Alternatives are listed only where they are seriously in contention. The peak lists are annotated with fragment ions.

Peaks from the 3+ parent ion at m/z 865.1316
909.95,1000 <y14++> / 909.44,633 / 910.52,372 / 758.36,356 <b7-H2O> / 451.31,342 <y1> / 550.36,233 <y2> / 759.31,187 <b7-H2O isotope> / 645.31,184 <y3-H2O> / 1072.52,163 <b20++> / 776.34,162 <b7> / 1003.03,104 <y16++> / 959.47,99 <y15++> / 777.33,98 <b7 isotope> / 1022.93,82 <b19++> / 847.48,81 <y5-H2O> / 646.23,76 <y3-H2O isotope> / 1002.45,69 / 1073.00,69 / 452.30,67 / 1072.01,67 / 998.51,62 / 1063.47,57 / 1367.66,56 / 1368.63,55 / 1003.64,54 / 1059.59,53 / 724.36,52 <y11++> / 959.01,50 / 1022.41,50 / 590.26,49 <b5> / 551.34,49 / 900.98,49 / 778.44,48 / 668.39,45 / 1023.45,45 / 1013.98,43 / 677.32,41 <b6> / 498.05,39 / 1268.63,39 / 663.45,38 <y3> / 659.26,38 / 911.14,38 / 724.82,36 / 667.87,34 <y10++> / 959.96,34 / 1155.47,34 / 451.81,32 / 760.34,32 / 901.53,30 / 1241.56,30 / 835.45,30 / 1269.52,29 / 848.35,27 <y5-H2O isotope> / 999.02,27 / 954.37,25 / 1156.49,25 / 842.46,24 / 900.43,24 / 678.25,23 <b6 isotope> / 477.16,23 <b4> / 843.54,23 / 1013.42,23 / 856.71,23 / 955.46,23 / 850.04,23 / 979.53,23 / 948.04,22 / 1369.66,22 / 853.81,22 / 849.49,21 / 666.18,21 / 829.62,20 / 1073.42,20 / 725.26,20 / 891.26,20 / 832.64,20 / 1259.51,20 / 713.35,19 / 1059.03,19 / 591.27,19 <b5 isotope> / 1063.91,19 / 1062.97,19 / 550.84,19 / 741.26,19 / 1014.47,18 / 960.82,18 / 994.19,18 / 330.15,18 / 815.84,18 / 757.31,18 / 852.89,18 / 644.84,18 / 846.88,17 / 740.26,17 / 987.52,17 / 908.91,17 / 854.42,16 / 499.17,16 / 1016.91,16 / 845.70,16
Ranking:
1. DDVFLSVPC[Carbamidomethyl]ILGQNGISDLVK[TMTpro] (99%)
Calculated mass: 2592.3794 Da; Explained intensity: 51%; Backbone bonds with an ion: 9 of 20; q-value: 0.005; Protein: L-lactate dehydrogenase A chain (LDHA, P00338); Position in protein: 285-305; Precursor neutral mass: 2592.373 Da; Order taken from the database: D1-F4, P8-I10, G12-D18

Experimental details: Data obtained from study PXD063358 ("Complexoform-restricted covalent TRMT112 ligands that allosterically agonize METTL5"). Sample origin: Homo sapiens. Proteins were cut into peptides with trypsin. How were the ions fragmented? By CID. Fragment tolerance: 0.5 m/z.